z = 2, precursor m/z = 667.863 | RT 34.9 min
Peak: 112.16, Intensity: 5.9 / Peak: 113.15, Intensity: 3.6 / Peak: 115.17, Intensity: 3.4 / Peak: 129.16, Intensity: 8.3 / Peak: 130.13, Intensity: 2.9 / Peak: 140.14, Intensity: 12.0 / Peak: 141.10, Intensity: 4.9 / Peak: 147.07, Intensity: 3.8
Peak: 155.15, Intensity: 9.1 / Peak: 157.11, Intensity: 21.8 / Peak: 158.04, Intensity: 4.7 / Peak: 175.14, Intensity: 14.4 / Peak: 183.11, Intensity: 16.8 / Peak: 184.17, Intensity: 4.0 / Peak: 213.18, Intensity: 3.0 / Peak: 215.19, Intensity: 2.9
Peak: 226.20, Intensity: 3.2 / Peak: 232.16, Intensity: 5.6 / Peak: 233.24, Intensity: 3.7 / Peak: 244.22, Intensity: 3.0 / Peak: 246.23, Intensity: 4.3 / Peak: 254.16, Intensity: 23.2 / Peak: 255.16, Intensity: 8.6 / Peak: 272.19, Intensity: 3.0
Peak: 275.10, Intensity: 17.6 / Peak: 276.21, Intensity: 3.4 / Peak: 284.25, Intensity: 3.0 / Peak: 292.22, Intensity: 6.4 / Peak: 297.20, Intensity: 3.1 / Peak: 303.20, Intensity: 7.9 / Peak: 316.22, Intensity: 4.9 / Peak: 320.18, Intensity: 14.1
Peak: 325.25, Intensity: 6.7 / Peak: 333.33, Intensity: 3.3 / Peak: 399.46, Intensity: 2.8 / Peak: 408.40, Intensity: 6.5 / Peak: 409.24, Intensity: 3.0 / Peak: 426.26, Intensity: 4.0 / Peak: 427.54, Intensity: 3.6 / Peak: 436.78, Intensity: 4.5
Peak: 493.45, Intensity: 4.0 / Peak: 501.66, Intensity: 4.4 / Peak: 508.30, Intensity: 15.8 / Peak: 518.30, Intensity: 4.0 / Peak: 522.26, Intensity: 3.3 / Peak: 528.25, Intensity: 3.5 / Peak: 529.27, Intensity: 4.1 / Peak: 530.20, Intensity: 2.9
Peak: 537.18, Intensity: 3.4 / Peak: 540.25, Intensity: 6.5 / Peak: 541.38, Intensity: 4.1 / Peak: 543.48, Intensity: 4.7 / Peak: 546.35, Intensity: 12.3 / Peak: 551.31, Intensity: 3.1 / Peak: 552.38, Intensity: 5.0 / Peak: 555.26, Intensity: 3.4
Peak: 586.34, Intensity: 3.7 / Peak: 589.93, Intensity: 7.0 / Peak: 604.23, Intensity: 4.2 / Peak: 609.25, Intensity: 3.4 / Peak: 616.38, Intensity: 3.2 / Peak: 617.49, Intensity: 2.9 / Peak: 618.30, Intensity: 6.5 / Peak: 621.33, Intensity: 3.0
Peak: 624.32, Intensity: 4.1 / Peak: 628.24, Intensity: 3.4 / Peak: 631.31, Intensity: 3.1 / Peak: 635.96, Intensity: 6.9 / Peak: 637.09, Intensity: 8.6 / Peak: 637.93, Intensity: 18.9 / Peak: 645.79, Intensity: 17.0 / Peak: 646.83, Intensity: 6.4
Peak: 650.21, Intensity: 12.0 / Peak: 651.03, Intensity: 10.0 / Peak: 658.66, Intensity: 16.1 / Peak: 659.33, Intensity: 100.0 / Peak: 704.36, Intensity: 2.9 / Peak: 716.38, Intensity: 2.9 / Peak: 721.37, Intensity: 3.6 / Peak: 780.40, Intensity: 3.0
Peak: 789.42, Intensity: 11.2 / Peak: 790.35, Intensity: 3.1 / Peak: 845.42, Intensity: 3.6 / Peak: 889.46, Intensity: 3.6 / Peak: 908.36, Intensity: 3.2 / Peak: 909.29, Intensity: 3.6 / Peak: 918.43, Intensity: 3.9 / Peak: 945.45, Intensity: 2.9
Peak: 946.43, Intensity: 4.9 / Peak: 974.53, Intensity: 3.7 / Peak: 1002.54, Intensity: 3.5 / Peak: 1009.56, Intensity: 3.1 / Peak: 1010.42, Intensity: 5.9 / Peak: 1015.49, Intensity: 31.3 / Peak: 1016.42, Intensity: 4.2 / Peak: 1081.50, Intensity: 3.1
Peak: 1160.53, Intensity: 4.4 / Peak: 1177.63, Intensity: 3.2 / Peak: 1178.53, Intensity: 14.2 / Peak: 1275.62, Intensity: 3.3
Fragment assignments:
175.14 y1
232.16 y2
631.31 y5
789.42 y7
918.43 y8
1015.49 y9
508.30 y9^2
1178.53 y10
320.18 b2
546.35 b4
704.36 b6
889.46 b7
1002.54 b8
157.11 y1-18
303.20 b2-17
528.25 b4-18
529.27 b4-17
586.34 b5-17
129.16 a1
292.22 a2
518.30 a4
974.53 a8
659.33 precursor-18^2
790.35 y7 13C
1016.42 y9 13C
First choice: RYPEGTK(+57.02)LTGR
How sure: 90%
Modified residues: carbamidomethylation on K7; Elemental formula: C57H95N19O18; Matched intensity: 42%; Observed mass: 1333.711 Da

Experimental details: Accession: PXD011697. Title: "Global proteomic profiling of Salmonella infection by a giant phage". Taxon: Salmonella phage SPN3US. Sample details: material: cells; medium: M9CA medium with glucose. Proteolysis: trypsin. MS/MS acquired on Orbitrap Fusion Lumos. Fragments were measured at unit resolution, so match them within 0.5 m/z.